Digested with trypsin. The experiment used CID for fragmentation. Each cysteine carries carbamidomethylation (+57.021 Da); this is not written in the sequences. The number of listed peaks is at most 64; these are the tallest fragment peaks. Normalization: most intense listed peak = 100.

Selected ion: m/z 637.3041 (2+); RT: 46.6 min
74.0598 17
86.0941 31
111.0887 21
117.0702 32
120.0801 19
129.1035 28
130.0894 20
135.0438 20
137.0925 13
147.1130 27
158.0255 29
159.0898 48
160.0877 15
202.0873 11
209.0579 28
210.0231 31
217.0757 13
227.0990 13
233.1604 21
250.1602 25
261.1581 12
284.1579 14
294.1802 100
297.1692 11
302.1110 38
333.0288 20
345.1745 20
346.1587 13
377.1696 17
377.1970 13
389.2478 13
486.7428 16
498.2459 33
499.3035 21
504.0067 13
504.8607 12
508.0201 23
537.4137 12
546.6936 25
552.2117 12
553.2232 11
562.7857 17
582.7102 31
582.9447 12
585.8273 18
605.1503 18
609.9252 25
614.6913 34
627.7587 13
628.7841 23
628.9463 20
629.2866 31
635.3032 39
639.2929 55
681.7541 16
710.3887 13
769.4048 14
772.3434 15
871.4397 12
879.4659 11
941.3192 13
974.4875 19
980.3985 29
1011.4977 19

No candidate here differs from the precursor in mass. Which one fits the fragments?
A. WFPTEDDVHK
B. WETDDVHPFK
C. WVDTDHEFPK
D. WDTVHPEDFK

Option D, WDTVHPEDFK.

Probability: 90%
Fragment assignments: {"147.1130": "y1", "294.1802": "y2", "635.3032": "y5", "871.4397": "y7", "486.7428": "y8++", "302.1110": "b2", "639.2929": "b5", "980.3985": "b8", "129.1035": "y1-H2O", "628.7841": "parent-NH3++", "74.0598": "imm. T", "120.0801": "imm. F", "159.0898": "imm. W", "629.2866": "parent-NH3++ isotope"}